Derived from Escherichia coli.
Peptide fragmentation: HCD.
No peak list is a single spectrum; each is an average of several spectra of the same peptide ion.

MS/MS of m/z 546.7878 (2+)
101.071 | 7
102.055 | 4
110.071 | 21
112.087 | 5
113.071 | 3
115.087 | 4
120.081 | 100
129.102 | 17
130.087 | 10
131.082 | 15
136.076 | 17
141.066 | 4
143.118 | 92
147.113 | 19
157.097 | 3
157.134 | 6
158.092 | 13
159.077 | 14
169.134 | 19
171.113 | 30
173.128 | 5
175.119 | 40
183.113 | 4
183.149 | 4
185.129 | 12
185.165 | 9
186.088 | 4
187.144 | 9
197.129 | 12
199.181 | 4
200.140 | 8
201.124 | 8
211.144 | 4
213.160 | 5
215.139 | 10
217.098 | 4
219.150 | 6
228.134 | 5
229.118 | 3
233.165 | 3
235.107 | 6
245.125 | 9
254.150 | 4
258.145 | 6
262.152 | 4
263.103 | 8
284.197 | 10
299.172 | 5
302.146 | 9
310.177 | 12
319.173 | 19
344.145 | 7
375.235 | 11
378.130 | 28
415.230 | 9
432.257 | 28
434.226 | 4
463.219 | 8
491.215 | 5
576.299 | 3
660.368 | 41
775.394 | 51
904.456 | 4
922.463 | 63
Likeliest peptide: AVFN[+0.9840]DILGSR
Confidence: 99%
Formula: C48H77N13O16; Theoretical neutral mass: 1091.5611 Da; Intensity explained: 65%; Backbone bonds with an ion: 7 of 9; Taxon: Escherichia coli
Assignments: y1 +R = 175.119, y2 +S = 262.152, y3 +G = 319.173, y4 +L = 432.257, y6 +DI = 660.368, y7 +N[+0.9840] = 775.394, y8 +F = 922.463, b2 +AV = 171.113, y1-NH3 = 158.092, y2-NH3 = 245.125, y3-NH3 = 302.146, y4-NH3 = 415.230, y8-H2O = 904.456, a2 = 143.118, DI-CO internal = 201.124, DI internal = 229.118, FN[+0.9840]-CO internal = 235.107, LGS internal = 258.145, FN[+0.9840] internal = 263.103, ILG internal = 284.197, N[+0.9840]DI internal = 344.145, FN[+0.9840]D internal = 378.130, FN[+0.9840]DI internal = 491.215, immonium R-NH3 = 112.087, immonium F = 120.081